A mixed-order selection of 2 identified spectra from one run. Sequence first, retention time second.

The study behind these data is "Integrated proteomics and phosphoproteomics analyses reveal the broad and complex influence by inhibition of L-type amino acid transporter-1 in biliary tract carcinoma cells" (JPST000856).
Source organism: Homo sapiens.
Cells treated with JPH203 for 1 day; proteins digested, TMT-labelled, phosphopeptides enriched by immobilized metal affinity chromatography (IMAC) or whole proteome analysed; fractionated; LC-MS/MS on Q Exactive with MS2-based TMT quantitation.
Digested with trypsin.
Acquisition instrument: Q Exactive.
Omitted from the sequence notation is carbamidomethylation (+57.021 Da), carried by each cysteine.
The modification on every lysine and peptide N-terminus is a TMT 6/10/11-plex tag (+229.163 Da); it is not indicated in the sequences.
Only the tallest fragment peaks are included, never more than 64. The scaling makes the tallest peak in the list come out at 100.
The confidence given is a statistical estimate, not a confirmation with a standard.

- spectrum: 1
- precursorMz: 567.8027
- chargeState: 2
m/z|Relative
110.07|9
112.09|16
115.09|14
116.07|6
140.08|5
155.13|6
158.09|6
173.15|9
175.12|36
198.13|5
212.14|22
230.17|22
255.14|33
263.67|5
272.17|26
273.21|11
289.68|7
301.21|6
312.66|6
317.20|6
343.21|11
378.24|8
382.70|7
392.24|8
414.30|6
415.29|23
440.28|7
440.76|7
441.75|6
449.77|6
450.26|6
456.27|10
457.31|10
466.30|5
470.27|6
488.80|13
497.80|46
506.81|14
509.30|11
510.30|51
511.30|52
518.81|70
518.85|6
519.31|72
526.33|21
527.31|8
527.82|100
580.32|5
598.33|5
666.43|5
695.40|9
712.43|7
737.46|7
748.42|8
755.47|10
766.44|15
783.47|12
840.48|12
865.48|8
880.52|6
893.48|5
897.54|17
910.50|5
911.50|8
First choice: ARS[Phospho]PAAPR
How sure: firm, 99%
Labelled peaks:
m/z 518.81: precursor-H3PO4++
m/z 511.30: y5+
m/z 175.12: y1+
m/z 255.14: y2-NH3+
m/z 272.17: y2+
m/z 230.17: tag ion
m/z 526.33: b3-H3PO4+
m/z 112.09: R-NH3 immonium
m/z 343.21: y3+
m/z 273.21: a1+
m/z 457.31: b2+
m/z 440.28: b2-NH3+
m/z 301.21: b1+
m/z 158.09: y1-NH3+
m/z 580.32: y6-H3PO4+
tR = 26.6 min

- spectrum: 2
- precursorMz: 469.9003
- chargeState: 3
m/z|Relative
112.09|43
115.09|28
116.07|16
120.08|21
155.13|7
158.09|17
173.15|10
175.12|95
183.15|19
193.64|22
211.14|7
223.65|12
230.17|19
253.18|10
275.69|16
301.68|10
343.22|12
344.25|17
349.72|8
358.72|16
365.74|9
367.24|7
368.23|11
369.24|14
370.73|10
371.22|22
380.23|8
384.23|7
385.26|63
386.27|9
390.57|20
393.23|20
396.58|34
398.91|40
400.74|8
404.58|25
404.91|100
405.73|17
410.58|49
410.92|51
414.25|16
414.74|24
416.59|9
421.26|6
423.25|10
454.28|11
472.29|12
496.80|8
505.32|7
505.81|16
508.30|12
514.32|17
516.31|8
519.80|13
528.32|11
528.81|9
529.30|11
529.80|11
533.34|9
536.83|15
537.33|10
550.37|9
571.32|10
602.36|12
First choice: RFS[Phospho]RS[Phospho]PIR
How sure: firm, 99%
Labelled peaks:
m/z 175.12: y1+
m/z 385.26: y3+
m/z 112.09: R-NH3 immonium
m/z 193.64: b1++
m/z 120.08: F immonium
m/z 230.17: tag ion
m/z 158.09: y1-NH3+
m/z 602.36: b3-H3PO4+
m/z 454.28: y4-H3PO4+
m/z 368.23: y3-NH3+
m/z 301.68: b3-H3PO4++
m/z 533.34: b2+
m/z 386.27: b1+
m/z 516.31: b2-NH3+
m/z 367.24: y3-H2O+
tR = 41.6 min